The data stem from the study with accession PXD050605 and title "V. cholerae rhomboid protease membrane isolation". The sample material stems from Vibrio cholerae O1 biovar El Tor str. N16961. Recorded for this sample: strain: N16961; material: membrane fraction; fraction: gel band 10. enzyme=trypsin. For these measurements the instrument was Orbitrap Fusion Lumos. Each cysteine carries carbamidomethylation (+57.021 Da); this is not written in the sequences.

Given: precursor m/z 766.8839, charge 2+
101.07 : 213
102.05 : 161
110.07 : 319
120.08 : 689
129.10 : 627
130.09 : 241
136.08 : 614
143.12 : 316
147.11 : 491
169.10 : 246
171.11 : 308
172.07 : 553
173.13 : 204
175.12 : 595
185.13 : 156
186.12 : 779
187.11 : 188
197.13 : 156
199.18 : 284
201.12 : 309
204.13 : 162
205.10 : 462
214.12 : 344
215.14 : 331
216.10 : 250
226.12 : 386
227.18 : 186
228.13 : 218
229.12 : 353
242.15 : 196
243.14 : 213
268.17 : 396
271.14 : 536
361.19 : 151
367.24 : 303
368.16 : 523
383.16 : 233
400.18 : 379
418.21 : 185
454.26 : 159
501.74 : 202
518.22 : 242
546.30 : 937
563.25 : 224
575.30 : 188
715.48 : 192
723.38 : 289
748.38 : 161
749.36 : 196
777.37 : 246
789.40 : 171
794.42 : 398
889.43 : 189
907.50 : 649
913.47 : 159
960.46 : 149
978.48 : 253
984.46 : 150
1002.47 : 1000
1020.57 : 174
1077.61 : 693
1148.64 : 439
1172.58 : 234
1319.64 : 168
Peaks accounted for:
147.11: y1
575.30: y5
777.37: y7
1002.47: y9
501.74: y9++
1172.58: y11
1319.64: y12
214.12: b2
361.19: b3
418.21: b4
129.10: y1-H2O
130.09: y1-NH3
984.46: y9-H2O
186.12: a2
268.17: internal GLP
101.07: immonium Q
102.05: immonium E
120.08: immonium F
Potential peptides: {"NVFGLPQSDDLAEK": "secure"}
Monoisotopic mass: 1531.7518 Da; Precursor error: +0.9 ppm; Share of listed intensity explained: 31%; Bond coverage: 7 of 13; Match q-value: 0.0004; Species: Vibrio cholerae; Observed mass: 1531.753 Da; Residues the ladder does not order: N1-V2, P6-Q7, S8-D9, D10-E13